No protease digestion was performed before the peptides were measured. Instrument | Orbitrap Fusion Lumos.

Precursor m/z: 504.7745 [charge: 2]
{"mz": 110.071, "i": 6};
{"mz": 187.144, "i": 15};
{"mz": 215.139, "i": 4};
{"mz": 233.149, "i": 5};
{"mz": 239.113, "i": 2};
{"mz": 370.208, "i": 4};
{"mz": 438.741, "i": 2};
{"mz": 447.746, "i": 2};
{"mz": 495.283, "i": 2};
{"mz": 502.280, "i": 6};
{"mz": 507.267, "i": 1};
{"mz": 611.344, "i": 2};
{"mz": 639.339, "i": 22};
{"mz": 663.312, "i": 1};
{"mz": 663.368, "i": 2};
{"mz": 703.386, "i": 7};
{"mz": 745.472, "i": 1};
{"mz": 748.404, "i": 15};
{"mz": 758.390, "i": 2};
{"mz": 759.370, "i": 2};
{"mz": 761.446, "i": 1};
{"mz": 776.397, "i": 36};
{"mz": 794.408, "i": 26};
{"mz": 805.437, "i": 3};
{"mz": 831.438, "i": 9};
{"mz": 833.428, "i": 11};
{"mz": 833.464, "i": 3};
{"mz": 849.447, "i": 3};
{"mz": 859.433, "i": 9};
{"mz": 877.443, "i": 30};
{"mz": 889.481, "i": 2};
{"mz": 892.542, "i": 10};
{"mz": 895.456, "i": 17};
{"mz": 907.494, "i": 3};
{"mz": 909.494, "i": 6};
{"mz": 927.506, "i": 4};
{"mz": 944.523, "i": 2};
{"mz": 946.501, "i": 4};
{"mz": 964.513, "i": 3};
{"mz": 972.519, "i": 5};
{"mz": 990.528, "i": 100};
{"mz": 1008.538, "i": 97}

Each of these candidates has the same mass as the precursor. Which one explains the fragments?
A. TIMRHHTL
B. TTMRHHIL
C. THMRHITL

A; TIMRHHTL. Number of matched b and y ions: 11 for A, 2 for B and 6 for C.

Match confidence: confident
Labelled peaks:
y2 +TL	233.149
y3 +H	370.208
y4 +H	507.267
y5 +R	663.368
y6 +M	794.408
y7 +I	907.494
b2 +TI	215.139
b4 +MR	502.280
b5 +H	639.339
b6 +H	776.397
b7 +T	877.443
y7-H2O	889.481
b6-H2O	758.390
b6-NH3	759.370
b7-H2O	859.433
a2	187.144
a5	611.344
a6	748.404
a7	849.447
precursor	1008.538
H immonium	110.071